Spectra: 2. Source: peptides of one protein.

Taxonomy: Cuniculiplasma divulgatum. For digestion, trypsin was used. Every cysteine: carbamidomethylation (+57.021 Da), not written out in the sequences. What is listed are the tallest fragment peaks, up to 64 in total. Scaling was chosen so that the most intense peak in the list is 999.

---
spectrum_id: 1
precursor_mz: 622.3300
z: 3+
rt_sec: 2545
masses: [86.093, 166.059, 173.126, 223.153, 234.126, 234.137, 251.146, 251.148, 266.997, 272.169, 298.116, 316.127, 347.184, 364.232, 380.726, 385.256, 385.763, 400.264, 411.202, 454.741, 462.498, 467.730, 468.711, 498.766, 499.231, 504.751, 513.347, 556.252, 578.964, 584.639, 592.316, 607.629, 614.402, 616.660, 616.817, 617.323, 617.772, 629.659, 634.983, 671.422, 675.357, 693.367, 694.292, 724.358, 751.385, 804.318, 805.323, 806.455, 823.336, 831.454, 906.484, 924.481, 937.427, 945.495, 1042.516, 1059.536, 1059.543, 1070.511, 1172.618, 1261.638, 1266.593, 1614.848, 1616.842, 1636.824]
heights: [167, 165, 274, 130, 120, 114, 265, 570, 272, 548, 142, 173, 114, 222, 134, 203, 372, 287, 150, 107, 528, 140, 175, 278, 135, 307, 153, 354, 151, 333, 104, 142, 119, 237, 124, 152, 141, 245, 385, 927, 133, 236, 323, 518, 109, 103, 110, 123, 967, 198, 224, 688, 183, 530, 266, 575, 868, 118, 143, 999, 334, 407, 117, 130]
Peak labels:
y(2)	272.169
y(3)	400.264
y(4)	513.347
y(5)	614.402
y(6)	671.422
y(7)	831.454
y(8)	945.495
y(9)	1059.536
y(10)	1172.618
y(13)^2+	751.385
y(14)	1614.848
y(15)^3+	584.639
b(2)	251.148
b(3)	364.232
b(5)	592.316
b(6)	693.367
b(6)^2+	347.184
b(7)	806.455
y(9)-17	1042.516
b(6)-18	675.357
b(13)-18^2+	724.358
a(2)	223.153
p-17^3+	616.660
Plausible peptides:
* IHLNNTINNCGTIKPR [99%]

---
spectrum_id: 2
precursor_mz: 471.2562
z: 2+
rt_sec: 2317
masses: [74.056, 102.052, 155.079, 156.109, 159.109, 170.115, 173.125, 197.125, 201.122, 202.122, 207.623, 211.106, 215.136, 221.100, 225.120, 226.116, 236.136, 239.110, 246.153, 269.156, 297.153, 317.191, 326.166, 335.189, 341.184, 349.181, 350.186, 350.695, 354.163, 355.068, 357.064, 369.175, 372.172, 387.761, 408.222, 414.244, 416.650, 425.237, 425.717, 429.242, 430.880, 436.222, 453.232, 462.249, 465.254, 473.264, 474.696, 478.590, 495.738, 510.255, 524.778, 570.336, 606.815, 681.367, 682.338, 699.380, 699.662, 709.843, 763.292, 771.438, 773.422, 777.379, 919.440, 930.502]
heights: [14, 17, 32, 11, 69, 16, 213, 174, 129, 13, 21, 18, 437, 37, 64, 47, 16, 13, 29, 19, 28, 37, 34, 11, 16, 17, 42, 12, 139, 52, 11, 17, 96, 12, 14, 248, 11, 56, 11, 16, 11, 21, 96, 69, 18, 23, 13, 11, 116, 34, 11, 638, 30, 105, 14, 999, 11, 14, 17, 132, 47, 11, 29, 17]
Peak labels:
y(2)	246.153
y(3)	317.191
y(4)	414.244
y(4)^2+	207.623
y(5)^2+	236.136
y(6)	570.336
y(7)	699.380
y(7)^2+	350.186
b(3)	372.172
y(7)-18	681.367
y(7)-17	682.338
y(7)-18^2+	341.184
b(2)-18	225.120
b(3)-18	354.163
b(4)-18	453.232
b(5)-18	510.255
a(2)	215.136
p-18^2+	462.249
int. GP	155.079
int. GPA	226.116
int. GPAA	297.153
Plausible peptides:
* EIEVGPAAR [99%]

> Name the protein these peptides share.
Small ribosomal subunit protein uS8 (rps8, A0A1N5VXR1).

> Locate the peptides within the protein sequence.
EIEVGPAAR (23-31), IHLNNTINNCGTIKPR (62-77).

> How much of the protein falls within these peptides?
19% coverage, from 25 of 129 residues.